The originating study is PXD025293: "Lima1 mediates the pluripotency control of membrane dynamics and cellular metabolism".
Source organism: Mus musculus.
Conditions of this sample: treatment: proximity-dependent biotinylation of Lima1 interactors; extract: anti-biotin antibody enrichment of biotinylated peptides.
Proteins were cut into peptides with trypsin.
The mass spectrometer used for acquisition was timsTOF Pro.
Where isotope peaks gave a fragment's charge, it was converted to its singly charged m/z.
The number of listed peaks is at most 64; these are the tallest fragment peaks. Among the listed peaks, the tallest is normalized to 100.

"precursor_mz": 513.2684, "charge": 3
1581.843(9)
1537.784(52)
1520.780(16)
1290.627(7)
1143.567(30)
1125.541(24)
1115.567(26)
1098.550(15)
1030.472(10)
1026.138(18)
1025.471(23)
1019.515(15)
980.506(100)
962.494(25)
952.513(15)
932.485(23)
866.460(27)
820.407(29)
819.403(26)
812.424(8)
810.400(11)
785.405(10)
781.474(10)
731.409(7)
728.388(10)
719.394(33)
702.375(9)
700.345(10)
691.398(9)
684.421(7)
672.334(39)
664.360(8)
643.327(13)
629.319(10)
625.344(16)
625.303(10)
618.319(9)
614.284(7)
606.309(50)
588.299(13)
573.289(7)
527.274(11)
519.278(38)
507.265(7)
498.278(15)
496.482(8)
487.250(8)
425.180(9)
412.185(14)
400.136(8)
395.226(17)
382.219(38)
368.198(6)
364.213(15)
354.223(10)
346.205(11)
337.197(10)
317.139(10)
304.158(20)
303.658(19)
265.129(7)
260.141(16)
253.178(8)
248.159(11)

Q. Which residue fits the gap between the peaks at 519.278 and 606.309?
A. gap=87.031; residue=serine (S); residue mass=87.032

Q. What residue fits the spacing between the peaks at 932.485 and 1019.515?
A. The observed gap, 87.030, agrees with the residue mass of serine (S), 87.032.

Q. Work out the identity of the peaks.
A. 248.159 [y2] | 395.226 [y3] | 672.334 [y5] | 819.403 [y6] | 932.485 [y7] | 1019.515 [y8] | 382.219 [b3] | 519.278 [b4] | 260.141 [b4^2] | 606.309 [b5] | 303.658 [b5^2] | 719.394 [b6] | 866.460 [b7] | 980.506 [b8] | 1143.567 [b9] | 1290.627 [b10] | 588.299 [b5-H2O] | 962.494 [b8-H2O] | 354.223 [a3] | 691.398 [a6] | 952.513 [a8] | 1115.567 [a9] | 507.265 [p-H2O^3] | 1537.784 [p] | 412.185 [int. YFT] | 425.180 [int. FNY]

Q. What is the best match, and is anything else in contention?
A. RPQHSLFNYFTK
Certainty: 0.99
Competing matches: -